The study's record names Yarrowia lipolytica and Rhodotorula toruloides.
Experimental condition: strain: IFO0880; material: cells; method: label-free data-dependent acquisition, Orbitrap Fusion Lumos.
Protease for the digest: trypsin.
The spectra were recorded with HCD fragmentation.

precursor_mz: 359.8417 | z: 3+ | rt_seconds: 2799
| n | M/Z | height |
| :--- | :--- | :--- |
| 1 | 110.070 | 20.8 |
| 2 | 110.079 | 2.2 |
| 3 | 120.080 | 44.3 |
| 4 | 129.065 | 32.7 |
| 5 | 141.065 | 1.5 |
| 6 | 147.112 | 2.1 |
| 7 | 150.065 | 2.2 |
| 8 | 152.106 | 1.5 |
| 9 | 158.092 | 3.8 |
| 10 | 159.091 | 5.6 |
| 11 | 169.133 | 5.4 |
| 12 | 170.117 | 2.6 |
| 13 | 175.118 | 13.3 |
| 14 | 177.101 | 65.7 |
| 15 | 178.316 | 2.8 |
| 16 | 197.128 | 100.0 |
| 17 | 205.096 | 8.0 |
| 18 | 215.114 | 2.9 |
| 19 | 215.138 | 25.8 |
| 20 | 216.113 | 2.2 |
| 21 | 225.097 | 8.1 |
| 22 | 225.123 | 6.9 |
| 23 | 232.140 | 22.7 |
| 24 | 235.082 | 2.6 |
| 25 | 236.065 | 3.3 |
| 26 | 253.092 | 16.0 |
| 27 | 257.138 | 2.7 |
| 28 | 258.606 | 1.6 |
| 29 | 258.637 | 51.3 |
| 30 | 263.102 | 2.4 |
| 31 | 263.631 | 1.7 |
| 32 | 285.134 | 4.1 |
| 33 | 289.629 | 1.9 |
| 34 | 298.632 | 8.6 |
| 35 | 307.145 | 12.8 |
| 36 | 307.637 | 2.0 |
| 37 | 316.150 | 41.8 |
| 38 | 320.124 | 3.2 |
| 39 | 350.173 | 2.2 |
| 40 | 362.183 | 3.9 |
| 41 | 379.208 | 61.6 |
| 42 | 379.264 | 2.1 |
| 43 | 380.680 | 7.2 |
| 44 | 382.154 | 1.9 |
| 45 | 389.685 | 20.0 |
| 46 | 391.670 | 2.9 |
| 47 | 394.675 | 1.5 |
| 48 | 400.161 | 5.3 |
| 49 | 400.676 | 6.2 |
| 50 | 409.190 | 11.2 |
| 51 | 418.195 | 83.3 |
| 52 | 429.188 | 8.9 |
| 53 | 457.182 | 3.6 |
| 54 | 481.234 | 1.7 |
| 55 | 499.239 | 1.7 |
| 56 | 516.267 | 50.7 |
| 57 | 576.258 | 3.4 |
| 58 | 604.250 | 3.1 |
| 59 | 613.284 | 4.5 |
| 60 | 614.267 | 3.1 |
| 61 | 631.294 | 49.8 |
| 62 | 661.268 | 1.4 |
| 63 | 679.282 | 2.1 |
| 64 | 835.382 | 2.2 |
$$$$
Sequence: EIGFDHFGR - very strong
Formula: C49H68N14O14
Calculated monoisotopic mass: 1076.5039 Da
Intensity explained: 75%
Observed mass: 1076.503 Da
Order not fixed by the main ion series: E1-I2
Identified fragments: 175.118: y1, 232.140: y2, 379.208: y3, 516.267: y4, 258.637: y4^2+, 631.294: y5, 316.150: y5^2+, 389.685: y6^2+, 835.382: y7, 418.195: y7^2+, 158.092: y1-NH3, 215.114: y2-NH3, 362.183: y3-NH3, 499.239: y4-NH3, 613.284: y5-H2O, 614.267: y5-NH3, 307.145: y5-H2O^2+, 307.637: y5-NH3^2+, 380.680: y6-H2O^2+, 409.190: y7-H2O^2+, 225.123: b2-H2O, 215.138: a2, 177.101: int(GF-CO), 205.096: int(GF), 225.097: int(DH-CO), 253.092: int(DH), 257.138: int(HF-CO), 263.102: int(FD), 285.134: int(HF), 320.124: int(GFD), 400.161: int(FDH), 457.182: int(GFDH), 110.070: immonium H, 120.080: immonium F